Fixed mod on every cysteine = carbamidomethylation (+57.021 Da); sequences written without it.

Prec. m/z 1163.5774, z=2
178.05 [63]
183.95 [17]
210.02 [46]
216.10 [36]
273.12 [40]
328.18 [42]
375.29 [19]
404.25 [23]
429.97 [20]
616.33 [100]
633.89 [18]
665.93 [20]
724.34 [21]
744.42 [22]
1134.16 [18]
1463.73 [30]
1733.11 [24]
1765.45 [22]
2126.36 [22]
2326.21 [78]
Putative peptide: SQGISNYLNWYQQKPDGTVK
P(correct): 0.90
Mods: none
Precursor error: +0.6 ppm
Explained intensity: 37%
Backbone bonds with an ion: 6 of 19
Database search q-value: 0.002
Precursor neutral mass: 2325.140 Da
Termini: one end was not made by the enzyme
Order not fixed by the main ion series: S1-Q2, I4-L8, N9-Q13, P15-D16, G17-K20
Fragment annotation:
m/z 216.10: b2
m/z 273.12: b3
m/z 404.25: y4
m/z 616.33: y6
m/z 744.42: y7
m/z 1463.73: y12

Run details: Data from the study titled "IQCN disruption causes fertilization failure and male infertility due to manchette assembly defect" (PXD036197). Derived from Mus musculus. The study examines how loss of the IQ-motif protein IQCN causes sperm head defects and fertilization failure. Calmodulin was immunoprecipitated from testes of wild-type and Iqcn knockout mice (two per group) and co-precipitated proteins were quantified label-free by LC-MS to find calmodulin-binding proteins altered by IQCN loss. Sample conditions: strain: C57BL/6J; material: testis; time: 8 weeks of age; extract: calmodulin immunoprecipitation eluate. enzyme=trypsin. Instrument of acquisition: Q Exactive HF. Fragment peaks have been charge-reduced to 1+ wherever their charge could be determined.